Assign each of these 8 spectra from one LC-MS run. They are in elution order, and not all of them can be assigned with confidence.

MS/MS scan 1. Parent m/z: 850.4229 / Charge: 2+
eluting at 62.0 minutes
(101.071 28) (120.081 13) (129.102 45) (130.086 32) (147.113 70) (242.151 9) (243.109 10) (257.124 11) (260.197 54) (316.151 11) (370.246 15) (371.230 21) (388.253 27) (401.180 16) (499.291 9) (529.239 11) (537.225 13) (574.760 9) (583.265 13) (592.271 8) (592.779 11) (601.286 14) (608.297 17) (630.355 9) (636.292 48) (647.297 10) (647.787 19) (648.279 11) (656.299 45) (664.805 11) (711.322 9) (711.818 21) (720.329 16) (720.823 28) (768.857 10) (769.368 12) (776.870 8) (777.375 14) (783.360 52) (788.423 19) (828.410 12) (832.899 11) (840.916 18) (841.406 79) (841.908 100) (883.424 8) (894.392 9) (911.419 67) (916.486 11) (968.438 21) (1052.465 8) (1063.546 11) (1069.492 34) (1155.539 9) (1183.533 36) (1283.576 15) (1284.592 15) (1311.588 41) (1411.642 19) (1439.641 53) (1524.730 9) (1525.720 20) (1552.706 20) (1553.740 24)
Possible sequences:
1) RYGC[Carbamidomethyl]VFQGTNQQIK with an M+1 precursor [99%]
PTMs: carbamidomethylation on C4 | Molecular formula: C73H115N23O22S | Cleavages seen: 10 of 13 | Measured neutral mass: 1698.831 Da (M+1 peak) | Order taken from the database: R1-C4
Identified fragments: y1 +K = 147.11, y2 +I = 260.20, y3 +Q = 388.25, y5 +NQ = 630.36, y7 +GT = 788.42, y8 +Q = 916.49, y9 +F = 1063.55, b4 = 537.23, b5 +V = 636.29, b6 +F = 783.36, b7 +Q = 911.42, b8 +G = 968.44, b9 +T = 1069.49, b10 +N = 1183.53, b10^2+ = 592.27, b11 +Q = 1311.59, b11^2+ = 656.30, b12 +Q = 1439.64, b12^2+ = 720.33, b13^2+ +I = 776.87, y1-H2O = 129.10, y1-NH3 = 130.09, y3-H2O = 370.25, y3-NH3 = 371.23, y4-NH3 = 499.29, y13-H2O = 1524.73, y13-NH3 = 1525.72, b7-NH3 = 894.39, b9-NH3 = 1052.47, b10-H2O^2+ = 583.27, b11-H2O^2+ = 647.30, b11-NH3^2+ = 647.79, b12-H2O^2+ = 711.32, b12-NH3^2+ = 711.82, a5 = 608.30, a7 = 883.42, a10 = 1155.54, parent-H2O^2+ = 840.92, parent-NH3^2+ = 841.41, int(QI) = 242.15, int(NQ) = 243.11, int(QQ) = 257.12, int(QGTN) = 401.18, Q immonium = 101.07, F immonium = 120.08, b13^2+ isotope = 777.38, parent-NH3^2+ isotope = 841.91

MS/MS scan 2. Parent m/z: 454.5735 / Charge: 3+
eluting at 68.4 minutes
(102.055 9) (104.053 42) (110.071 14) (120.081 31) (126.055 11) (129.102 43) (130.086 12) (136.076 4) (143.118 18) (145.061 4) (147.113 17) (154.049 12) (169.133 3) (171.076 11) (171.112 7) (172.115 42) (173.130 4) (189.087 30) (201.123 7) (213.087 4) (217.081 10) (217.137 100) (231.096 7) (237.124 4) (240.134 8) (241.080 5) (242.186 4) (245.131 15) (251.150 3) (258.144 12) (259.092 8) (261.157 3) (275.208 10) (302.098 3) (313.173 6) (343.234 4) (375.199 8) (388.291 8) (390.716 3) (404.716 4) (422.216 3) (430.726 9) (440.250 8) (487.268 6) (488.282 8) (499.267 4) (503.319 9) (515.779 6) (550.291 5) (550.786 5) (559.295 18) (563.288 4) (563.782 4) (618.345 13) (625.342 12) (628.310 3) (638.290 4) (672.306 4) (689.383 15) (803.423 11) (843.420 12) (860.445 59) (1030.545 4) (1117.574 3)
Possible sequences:
1) MLSGIGNADDLKK [99%]
PTMs: none | Molecular formula: C57H100N16O20S | Error: -2.5 ppm | Cleavages seen: 11 of 12 | Measured neutral mass: 1360.699 Da | Order taken from the database: M1-L2
Identified fragments: y1 +K = 147.11, y2 +K = 275.21, y3 +L = 388.29, y4 +D = 503.32, y5 +D = 618.35, y6 +A = 689.38, y7 +N = 803.42, y8 +G = 860.45, y8^2+ = 430.73, y9^2+ +I = 487.27, y10 +G = 1030.55, y10^2+ = 515.78, y11 +S = 1117.57, b2 +ML = 245.13, b6 = 559.30, y1-H2O = 129.10, y1-NH3 = 130.09, y8-NH3 = 843.42, y8-NH3^2+ = 422.22, y11-H2O^2+ = 550.29, y11-NH3^2+ = 550.79, a2 = 217.14, int(GI-CO) = 143.12, int(SG) = 145.06, int(GI) = 171.11, int(LS) = 201.12, int(LSG-H2O) = 240.13, int(LK) = 242.19, int(LSG) = 258.14, int(ADD) = 302.10, M immonium = 104.05

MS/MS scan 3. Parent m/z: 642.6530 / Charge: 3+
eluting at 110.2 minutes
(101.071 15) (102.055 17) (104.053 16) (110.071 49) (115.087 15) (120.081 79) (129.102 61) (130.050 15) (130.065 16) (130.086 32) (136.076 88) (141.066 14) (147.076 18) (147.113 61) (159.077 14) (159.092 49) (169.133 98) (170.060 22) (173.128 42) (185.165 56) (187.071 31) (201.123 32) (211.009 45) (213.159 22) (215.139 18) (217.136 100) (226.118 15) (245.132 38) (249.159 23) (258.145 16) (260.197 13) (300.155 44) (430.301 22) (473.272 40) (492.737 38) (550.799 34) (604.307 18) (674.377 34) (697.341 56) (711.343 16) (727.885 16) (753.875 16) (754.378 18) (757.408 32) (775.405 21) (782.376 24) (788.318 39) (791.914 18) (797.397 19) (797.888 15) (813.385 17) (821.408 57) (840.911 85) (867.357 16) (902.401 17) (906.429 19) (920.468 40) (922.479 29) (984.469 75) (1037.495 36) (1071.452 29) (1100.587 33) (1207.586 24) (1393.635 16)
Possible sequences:
1) IMSSIGEGIDFSQERQK with an M+1 precursor [99%]
PTMs: none | Molecular formula: C81H133N23O29S | Cleavages seen: 10 of 16 | Measured neutral mass: 1924.937 Da (M+1 peak) | Order taken from the database: G6-E7, G8-I9, S12-Q16
Identified fragments: y1 +K = 147.11, y6 = 775.41, y7 +F = 922.48, y8 +D = 1037.50, y10 +GI = 1207.59, y10^2+ = 604.31, y12^2+ +GE = 697.34, y13^2+ +I = 753.88, y14^2+ +S = 797.40, y15^2+ +S = 840.91, y16^2+ +M = 906.43, b2 +IM = 245.13, y1-H2O = 129.10, y1-NH3 = 130.09, y2-NH3 = 258.15, y6-H2O = 757.41, a2 = 217.14, int(IGE) = 300.16, Q immonium = 101.07, E immonium = 102.06, M immonium = 104.05, F immonium = 120.08, y13^2+ isotope = 754.38

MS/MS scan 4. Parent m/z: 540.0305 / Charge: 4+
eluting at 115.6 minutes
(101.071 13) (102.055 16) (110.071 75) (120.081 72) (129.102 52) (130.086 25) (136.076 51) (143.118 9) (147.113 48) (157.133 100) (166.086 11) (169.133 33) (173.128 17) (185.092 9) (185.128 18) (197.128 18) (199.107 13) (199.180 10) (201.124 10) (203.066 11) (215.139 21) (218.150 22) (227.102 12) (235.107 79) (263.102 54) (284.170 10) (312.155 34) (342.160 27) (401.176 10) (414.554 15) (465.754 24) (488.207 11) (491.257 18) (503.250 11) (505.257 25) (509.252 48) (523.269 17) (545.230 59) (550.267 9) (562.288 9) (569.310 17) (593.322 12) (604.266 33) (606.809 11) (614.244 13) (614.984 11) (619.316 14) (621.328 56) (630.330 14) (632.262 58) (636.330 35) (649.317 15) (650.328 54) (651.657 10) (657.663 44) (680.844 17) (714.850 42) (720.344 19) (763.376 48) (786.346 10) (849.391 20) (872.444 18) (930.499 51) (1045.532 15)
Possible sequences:
1) AIEIRSVETGHLDGVFM[Oxidation]HK with an M+2 precursor [65%]
Measured neutral mass: 2156.093 Da (M+2 peak)
Identified fragments: y1 +K = 147.11, y2 +H = 284.17, y7 = 849.39, y9^2+ +HL = 550.27, y17^3+ = 657.66, b2 +AI = 185.13, y1-H2O = 129.10, y1-NH3 = 130.09, a2 = 157.13, E immonium = 102.06, H immonium = 110.07, F immonium = 120.08

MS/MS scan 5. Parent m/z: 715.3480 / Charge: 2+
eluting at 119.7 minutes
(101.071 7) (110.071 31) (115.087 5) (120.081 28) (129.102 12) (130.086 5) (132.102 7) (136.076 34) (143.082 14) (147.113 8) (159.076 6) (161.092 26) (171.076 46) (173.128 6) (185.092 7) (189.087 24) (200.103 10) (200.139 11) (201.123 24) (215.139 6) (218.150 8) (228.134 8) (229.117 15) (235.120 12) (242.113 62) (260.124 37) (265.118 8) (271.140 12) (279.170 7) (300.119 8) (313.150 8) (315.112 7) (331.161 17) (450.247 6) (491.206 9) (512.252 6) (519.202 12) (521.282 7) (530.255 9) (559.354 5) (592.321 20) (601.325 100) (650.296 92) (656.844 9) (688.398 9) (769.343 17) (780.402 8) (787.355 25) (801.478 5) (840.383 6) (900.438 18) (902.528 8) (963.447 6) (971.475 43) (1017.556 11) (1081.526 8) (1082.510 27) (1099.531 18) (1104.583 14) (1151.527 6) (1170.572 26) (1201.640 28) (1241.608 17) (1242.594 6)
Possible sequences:
1) TSAAQAIHPGC[Carbamidomethyl]GFL [99%]
PTMs: carbamidomethylation on C11 | Molecular formula: C62H96N18O19S | Error: -0.4 ppm | Cleavages seen: 9 of 13 | Measured neutral mass: 1428.681 Da | Order taken from the database: T1-S2, P9-G12
Identified fragments: y1 +L = 132.10, y2 +F = 279.17, y6 = 650.30, y7 +H = 787.36, y8 +I = 900.44, y9 +A = 971.48, y10 +Q = 1099.53, y11 +A = 1170.57, y12 +A = 1241.61, b2 +TS = 189.09, b3 +A = 260.12, b4 +A = 331.16, b6 +QA = 530.26, b8 +IH = 780.40, b12 = 1151.53, y10-NH3 = 1082.51, b2-H2O = 171.08, b3-H2O = 242.11, b4-H2O = 313.15, a2 = 161.09, int(AA-CO) = 115.09, int(AA) = 143.08, int(SA) = 159.08, int(AQ) = 200.10, int(HP) = 235.12, int(AAQ) = 271.14, int(PGC[Carbamidomethyl]) = 315.11, int(QAIH) = 450.25, int(PGC[Carbamidomethyl]GF) = 519.20, Q immonium = 101.07, H immonium = 110.07, F immonium = 120.08

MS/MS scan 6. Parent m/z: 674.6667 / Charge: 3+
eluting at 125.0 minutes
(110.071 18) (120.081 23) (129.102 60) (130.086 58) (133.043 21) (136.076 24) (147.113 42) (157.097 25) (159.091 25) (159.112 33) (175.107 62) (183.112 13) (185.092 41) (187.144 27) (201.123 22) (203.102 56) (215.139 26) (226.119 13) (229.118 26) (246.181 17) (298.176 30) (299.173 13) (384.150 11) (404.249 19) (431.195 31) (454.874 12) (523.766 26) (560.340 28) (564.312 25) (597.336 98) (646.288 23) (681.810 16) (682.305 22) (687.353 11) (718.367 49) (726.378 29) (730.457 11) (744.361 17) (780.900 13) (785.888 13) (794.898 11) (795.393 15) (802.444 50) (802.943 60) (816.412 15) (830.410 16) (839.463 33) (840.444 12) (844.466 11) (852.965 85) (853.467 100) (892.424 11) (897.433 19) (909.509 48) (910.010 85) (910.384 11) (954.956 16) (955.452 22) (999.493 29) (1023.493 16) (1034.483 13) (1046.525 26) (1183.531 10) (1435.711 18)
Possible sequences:
1) LDDDKPPEIC[Carbamidomethyl]LEPREPV [99%]
PTMs: carbamidomethylation on C10 | Molecular formula: C87H140N22O31S | Error: +0.4 ppm | Cleavages seen: 8 of 16 | Measured neutral mass: 2020.978 Da | Order taken from the database: D3-K5, P6-I9, P13-E15, P16-V17
Identified fragments: y2 +PV = 215.14, y5 +PRE = 597.34, y5^2+ = 299.17, y6 +E = 726.38, y7 +L = 839.46, y8 +C[Carbamidomethyl] = 999.49, y12^2+ = 718.37, y15^2+ +DDK = 897.43, y16^2+ +D = 954.96, b2 +LD = 229.12, b9 = 1023.49, b10 +C[Carbamidomethyl] = 1183.53, a2 = 201.12, C(cam) immonium = 133.04, y16^2+ isotope = 955.45

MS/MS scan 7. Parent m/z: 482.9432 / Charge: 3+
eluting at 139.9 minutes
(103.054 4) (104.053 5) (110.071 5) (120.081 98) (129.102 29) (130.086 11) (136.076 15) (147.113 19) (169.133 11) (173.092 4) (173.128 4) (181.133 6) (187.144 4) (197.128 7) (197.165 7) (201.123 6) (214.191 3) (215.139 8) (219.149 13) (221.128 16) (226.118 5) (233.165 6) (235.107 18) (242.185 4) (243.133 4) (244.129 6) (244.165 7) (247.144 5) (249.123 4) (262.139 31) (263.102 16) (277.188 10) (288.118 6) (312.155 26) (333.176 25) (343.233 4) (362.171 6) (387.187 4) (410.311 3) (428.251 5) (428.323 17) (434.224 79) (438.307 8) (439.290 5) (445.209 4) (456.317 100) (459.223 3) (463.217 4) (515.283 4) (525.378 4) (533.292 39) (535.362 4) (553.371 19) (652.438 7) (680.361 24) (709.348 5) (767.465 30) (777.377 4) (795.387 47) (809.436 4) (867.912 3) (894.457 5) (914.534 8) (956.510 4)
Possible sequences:
1) KITLPVDFVTADK [99%]
PTMs: none | Molecular formula: C67H111N15O20 | Error: -3.6 ppm | Cleavages seen: 11 of 12 | Measured neutral mass: 1445.808 Da | Order taken from the database: K1-I2
Identified fragments: y1 +K = 147.11, y2 +D = 262.14, y3 +A = 333.18, y4 +T = 434.22, y5 +V = 533.29, y6 +F = 680.36, y7 +D = 795.39, y8 +V = 894.46, b2 +KI = 242.19, b3 +T = 343.23, b4 +L = 456.32, b5 +P = 553.37, b5^2+ = 277.19, b6 +V = 652.44, b7 +D = 767.47, b8 +F = 914.53, y1-H2O = 129.10, y1-NH3 = 130.09, y2-H2O = 244.13, y5-H2O = 515.28, y7-H2O = 777.38, b4-H2O = 438.31, b4-NH3 = 439.29, b5-H2O = 535.36, a2 = 214.19, a4 = 428.32, a5 = 525.38, int(PV-CO) = 169.13, int(TA) = 173.09, int(VT-CO) = 173.13, int(IT-CO) = 187.14, int(PV) = 197.13, int(VT) = 201.12, int(IT) = 215.14, int(FV-CO) = 219.15, int(DF-CO) = 235.11, int(FV) = 247.14, int(DF) = 263.10, int(TAD) = 288.12, int(PVD) = 312.16, int(VDF) = 362.17, int(VTAD) = 387.19, int(PVDF) = 459.22, int(DFVT) = 463.22, F immonium = 120.08

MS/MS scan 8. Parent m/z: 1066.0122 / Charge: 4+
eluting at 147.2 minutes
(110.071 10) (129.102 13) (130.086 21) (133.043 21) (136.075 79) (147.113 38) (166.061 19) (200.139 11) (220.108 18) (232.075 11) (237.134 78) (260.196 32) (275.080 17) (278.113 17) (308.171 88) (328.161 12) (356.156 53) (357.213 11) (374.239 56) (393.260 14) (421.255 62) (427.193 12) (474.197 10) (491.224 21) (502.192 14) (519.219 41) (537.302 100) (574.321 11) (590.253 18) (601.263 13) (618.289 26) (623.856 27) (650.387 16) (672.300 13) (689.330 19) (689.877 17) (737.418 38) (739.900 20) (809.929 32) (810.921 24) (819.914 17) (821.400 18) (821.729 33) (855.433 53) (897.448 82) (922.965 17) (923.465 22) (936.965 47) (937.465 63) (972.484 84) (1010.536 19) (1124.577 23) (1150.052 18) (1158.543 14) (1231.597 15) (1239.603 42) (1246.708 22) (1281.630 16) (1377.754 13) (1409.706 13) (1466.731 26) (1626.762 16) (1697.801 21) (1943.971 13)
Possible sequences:
1) VHAIPLRSSWVMTC[Carbamidomethyl]AYAPSGNYVAC[Carbamidomethyl]GGLDNIC[Carbamidomethyl]SIYNLK with an M+3 precursor [85%]
2) VHAIPLRSSWVMTC[Carbamidomethyl]AYAPSGN[Deamidated]YVAC[Carbamidomethyl]GGLDNIC[Carbamidomethyl]SIYNLK with an M+2 precursor [15%]
The 1 Da shift has two readings: isotope or deamidation.
PTMs: carbamidomethylation on C14, carbamidomethylation on C25 and carbamidomethylation on C32 | Molecular formula: C187H289N51O55S4 | Cleavages seen: 27 of 37 | Measured neutral mass: 4260.020 Da (M+3 peak) | Order taken from the database: V1-H2, P5-W10, P18-N21, G27-L28
Identified fragments (top candidate): y1 +K = 147.11, y2 +L = 260.20, y3 +N = 374.24, y4 +Y = 537.30, y5 +I = 650.39, y6 +S = 737.42, y7 +C[Carbamidomethyl] = 897.45, y8 +I = 1010.54, y9 +N = 1124.58, y10 +D = 1239.60, y12 +GL = 1409.71, y13 +G = 1466.73, y14 +C[Carbamidomethyl] = 1626.76, y15 +A = 1697.80, b2 +VH = 237.13, b3 +A = 308.17, b4 +I = 421.26, b10^2+ = 574.32, b11 +V = 1246.71, b11^2+ = 623.86, b12 +M = 1377.75, b13^2+ +T = 739.90, b14^2+ +C[Carbamidomethyl] = 819.91, b15^2+ +A = 855.43, b16^2+ +Y = 936.97, b17 +A = 1943.97, b17^2+ = 972.48, b21^2+ = 1150.05, b22^2+ +Y = 1231.60, b22^3+ = 821.40, y1-H2O = 129.10, y1-NH3 = 130.09, y3-NH3 = 357.21, a4 = 393.26, int(C[Carbamidomethyl]A) = 232.08, int(C[Carbamidomethyl]GG) = 275.08, int(NY) = 278.11, int(PSGN) = 356.16, int(PSGNY) = 519.22, int(PSGNYV) = 618.29, H immonium = 110.07, C(cam) immonium = 133.04, Y immonium = 136.08, b22^3+ isotope = 821.73, b16^2+ isotope = 937.47

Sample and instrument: Source organism: Homo sapiens. Sample conditions: material: brain; extract: sarkosyl-insoluble fraction; method: label-free LC-MS/MS, Q Exactive Plus. The protease used was trypsin. Fragment ions were generated by HCD.